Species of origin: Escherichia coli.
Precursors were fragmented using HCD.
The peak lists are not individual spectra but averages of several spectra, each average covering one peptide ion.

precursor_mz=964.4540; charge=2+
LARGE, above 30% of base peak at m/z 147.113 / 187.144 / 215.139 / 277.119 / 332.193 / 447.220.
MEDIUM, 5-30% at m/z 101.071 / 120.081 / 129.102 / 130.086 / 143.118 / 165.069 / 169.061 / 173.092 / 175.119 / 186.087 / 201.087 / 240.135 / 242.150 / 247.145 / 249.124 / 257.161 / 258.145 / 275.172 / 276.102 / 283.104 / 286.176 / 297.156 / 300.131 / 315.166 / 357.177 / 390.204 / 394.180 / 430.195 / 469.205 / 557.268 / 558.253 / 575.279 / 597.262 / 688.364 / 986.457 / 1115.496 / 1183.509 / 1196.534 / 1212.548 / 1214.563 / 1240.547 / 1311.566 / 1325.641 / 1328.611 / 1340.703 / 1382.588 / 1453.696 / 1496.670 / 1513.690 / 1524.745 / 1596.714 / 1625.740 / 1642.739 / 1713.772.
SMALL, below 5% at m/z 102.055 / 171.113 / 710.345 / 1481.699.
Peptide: TLAEGQNVEFEIQDGQK with a sodium ion in place of a proton (+21.982 Da); the site is not settled, firm, 99%
Source protein: Cold shock-like protein CspC (cspC, P0A9Y6)
Labelled peaks:
101.07	imm(Q)
102.06	imm(E)
120.08	imm(F)
129.10	y1-H2O
130.09	y1-NH3
147.11	y1
173.09	int. AE-CO
186.09	int. GQ
187.14	a2
201.09	int. AE
215.14	b2
242.15	int. IQ
249.12	int. EF-CO
257.16	y2-H2O
258.15	y2-NH3
275.17	y2
277.12	int. EF
286.18	b3
300.13	int. GQN
315.17	y3-NH3
332.19	y3
357.18	int. IQD
430.20	y4-NH3
447.22	y4
557.27	y5-H2O
558.25	y9 2+
575.28	y5
688.36	y6
986.46	y8
1115.50	y9
1212.55	a11
1214.56	y10
1240.55	b11
1328.61	y11
1453.70	a13
1481.70	b13
1496.67	y13-NH3
1513.69	y13
1596.71	b14
1642.74	y14
1713.77	y15